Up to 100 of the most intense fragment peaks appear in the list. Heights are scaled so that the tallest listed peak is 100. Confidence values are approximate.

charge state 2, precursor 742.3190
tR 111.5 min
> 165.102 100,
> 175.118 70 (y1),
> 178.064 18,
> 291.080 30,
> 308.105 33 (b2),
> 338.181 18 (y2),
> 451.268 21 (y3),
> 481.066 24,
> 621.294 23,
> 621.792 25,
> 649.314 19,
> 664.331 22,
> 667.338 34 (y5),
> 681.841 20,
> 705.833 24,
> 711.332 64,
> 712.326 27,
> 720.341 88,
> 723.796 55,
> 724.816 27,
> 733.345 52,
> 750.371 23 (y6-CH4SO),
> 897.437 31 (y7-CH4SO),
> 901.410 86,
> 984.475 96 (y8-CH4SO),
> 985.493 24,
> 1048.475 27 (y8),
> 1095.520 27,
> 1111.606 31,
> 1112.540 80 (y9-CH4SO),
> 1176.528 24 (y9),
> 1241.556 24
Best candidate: FC(+57.02)QSFM(+15.99)SELYR
Estimated confidence: 98%
Lower-ranked matches: none found
Cleavages seen: 6 of 10

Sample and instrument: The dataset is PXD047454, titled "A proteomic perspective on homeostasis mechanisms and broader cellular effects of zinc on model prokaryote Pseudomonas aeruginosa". Sample species: Pseudomonas aeruginosa PAO1. The sample: material: cells; medium: M9 minimal medium; time: 16 h (mid-log phase). The digesting enzyme was trypsin. Tandem mass spectra were obtained on Q Exactive.